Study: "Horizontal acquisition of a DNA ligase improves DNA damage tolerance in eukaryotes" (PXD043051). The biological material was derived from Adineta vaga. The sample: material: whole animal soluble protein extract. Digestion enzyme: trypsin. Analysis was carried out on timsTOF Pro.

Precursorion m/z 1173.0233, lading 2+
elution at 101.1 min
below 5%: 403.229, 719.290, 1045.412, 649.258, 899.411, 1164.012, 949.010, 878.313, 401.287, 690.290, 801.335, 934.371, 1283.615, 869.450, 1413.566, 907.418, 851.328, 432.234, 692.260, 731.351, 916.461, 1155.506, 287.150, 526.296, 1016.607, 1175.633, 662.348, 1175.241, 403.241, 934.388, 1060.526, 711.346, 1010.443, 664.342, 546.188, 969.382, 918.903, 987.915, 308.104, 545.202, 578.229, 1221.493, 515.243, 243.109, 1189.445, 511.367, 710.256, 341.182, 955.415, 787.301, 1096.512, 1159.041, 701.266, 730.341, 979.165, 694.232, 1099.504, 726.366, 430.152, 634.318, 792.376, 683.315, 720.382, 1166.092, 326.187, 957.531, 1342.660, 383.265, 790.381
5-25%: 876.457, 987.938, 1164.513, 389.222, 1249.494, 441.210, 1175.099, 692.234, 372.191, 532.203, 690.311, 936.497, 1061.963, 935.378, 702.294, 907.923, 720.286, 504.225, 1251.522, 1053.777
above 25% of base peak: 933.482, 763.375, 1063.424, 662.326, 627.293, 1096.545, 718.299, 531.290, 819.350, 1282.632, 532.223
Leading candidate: [Gln->pyro-Glu]-QLFC[Carbamidomethyl]WTDEWYGLTMQDIR
Confidence in the match: 99%
PTMs: cyclisation to pyroglutamate on the N-terminus and carbamidomethylation on C4; Molecular formula: C107H149N25O31S2; Error: +1.2 ppm; Backbone bonds with an ion: 13 of 17; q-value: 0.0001; Stretches of unproven order: Q1-F3, D16-R18
Fragment ions:
308.104,internal FC[Carbamidomethyl]
372.191,b(3)
403.229,y(3)
504.225,a(4)
531.290,y(4)
532.203,internal WTDE
532.223,b(4)
662.326,y(5)
690.311,a(5)
701.266,b(5)-NH3
718.299,b(5)
763.375,y(6)
801.335,b(6)-H2O
819.350,b(6)
876.457,y(7)
907.418,y(14)(2+)
907.923,y(14)(2+) M+1
916.461,y(8)-NH3
933.482,y(8)
934.371,b(7)
1045.412,b(8)-H2O
1063.424,b(8)
1096.545,y(9)
1164.012,parent-H2O(2+)
1164.513,parent-NH3(2+)
1249.494,b(9)
1282.632,y(10)